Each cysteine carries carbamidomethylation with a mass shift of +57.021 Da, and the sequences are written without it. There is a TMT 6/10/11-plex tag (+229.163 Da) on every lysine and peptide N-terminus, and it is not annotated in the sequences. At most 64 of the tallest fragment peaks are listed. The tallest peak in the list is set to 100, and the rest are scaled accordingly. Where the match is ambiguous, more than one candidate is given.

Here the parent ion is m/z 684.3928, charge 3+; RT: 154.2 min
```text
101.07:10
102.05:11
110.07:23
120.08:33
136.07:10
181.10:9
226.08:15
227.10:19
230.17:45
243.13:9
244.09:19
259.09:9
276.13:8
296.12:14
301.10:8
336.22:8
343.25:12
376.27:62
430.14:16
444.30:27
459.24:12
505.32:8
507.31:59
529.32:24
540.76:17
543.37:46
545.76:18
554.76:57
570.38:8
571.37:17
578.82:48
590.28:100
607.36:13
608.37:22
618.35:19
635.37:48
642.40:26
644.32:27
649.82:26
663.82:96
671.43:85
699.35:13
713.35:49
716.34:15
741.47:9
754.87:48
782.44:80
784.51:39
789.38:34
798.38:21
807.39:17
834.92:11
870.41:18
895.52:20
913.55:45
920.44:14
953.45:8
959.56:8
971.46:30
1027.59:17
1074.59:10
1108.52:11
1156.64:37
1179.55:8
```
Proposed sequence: TIVQLENEIFQMK
Conf.: very high, 98%
Modified residues: only the fixed ones; Monoisotopic mass: 2050.1538 Da; Precursor error: +1.3 ppm; Cleavages seen: 11 of 12; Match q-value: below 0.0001; From protein: Pre-mRNA-splicing factor SPF27 (BCAS2, A0ABI7Y6P6); Position in protein: 234-246; Residues the ladder does not order: T1-I2
Assigned peaks: 101.07 = Q immonium, 102.05 = E immonium, 120.08 = F immonium, 230.17 = intact tag, 376.27 = y1, 444.30 = b2, 507.31 = y2, 543.37 = b3, 618.35 = y3-17, 635.37 = y3, 671.43 = b4, 782.44 = y4, 784.51 = b5, 895.52 = y5, 913.55 = b6, 1027.59 = b7, 1156.64 = b8

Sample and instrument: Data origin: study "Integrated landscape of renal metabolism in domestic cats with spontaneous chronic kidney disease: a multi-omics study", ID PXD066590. In terms of species, the sample is from Felis catus. Sample conditions: material: kidney cortex. Proteins were digested with trypsin. The peptides were measured on Orbitrap Fusion Lumos.